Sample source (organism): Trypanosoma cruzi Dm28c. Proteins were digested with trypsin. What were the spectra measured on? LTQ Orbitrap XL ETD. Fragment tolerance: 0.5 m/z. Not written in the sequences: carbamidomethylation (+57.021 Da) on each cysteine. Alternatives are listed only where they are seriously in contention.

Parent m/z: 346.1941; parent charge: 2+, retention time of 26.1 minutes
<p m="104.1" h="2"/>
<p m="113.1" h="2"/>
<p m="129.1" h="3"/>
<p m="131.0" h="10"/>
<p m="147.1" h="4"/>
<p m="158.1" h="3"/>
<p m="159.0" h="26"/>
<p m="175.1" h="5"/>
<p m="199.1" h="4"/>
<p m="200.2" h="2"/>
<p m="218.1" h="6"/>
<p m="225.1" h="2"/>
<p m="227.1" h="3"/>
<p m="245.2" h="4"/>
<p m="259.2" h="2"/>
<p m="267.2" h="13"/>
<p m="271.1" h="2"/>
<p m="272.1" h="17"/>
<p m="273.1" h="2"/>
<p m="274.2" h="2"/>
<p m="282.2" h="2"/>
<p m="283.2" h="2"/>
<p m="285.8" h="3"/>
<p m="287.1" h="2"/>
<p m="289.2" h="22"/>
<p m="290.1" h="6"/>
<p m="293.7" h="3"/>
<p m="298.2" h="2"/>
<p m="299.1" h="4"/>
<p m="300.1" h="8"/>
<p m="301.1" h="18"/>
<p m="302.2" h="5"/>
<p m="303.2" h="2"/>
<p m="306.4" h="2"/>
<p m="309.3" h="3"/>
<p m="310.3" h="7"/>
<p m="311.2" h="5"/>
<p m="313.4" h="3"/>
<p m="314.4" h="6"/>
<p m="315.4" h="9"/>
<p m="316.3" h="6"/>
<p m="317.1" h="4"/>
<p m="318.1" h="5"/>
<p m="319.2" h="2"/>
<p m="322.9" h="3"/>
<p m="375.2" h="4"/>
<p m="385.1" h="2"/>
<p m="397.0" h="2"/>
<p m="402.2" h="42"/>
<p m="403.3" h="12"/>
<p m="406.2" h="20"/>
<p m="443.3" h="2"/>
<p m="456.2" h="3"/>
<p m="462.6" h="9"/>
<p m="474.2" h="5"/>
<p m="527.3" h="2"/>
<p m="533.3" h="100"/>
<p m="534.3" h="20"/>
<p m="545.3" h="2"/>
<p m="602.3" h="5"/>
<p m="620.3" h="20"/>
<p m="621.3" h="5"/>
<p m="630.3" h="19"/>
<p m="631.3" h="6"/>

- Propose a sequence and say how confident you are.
  ASMIAAK [99%]

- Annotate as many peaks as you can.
  imm. M 104.1
y1-H2O 129.1
a2 131.0
y1 147.1
b2 159.0
y2 218.1
y5++ 267.2
y3-H2O 271.1
b3-H2O 272.1
y3 289.2
b3 290.1
y4 402.2
b5-H2O 456.2
b5 474.2
b6-H2O 527.3
y5 533.3
y5 13C 534.3
b6 545.3
y6-H2O 602.3
y6 620.3
y6 13C 621.3

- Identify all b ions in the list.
  b2, b3, b5 and b6.

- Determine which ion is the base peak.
  For m/z 533.3, the assignment is y5: the last 5 residues (MIAAK), charge 1+.